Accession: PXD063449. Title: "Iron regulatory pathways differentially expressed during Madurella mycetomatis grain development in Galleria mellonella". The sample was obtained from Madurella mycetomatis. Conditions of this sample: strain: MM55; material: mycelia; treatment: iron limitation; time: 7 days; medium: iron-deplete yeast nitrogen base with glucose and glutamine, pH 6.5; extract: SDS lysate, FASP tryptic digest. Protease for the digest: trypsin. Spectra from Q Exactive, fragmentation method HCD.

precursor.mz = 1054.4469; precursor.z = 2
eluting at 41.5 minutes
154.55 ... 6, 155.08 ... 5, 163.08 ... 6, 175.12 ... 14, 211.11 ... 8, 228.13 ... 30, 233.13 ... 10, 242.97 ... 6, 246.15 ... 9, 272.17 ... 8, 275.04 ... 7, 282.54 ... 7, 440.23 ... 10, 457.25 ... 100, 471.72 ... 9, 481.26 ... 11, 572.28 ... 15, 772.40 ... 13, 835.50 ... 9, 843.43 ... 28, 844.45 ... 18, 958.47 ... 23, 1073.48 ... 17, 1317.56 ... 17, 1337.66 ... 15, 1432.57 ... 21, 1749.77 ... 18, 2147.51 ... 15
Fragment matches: y1+ = 175.12, y2+ = 246.15, y5+ = 457.25, y6+ = 572.28, y8+ = 772.40, y9+ = 843.43, y10+ = 958.47, y11+ = 1073.48, y13+ = 1317.56, y14+ = 1432.57, b2+ = 228.13, y5-NH3+ = 440.23, b2-NH3+ = 211.11, int. GP = 155.08
Best candidate: VQMGPYDDEDDASIDGPGAR
How sure: 0.99
Other candidates: none
Chemical formula: C86H130N24O36S
Matched intensity: 68%
Backbone bonds with an ion: 11 of 19
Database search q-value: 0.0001
Source protein: Nitrile-specifier protein 2 (MMYC01_203253, A0A175W6Y7)
Position in protein: 515-534
Taxon: Madurella mycetomatis
Observed mass: 2106.879 Da
Residues whose order the peaks leave open: V1-Q2, M3-Y6, D8-E9, S13-I14, G16-G18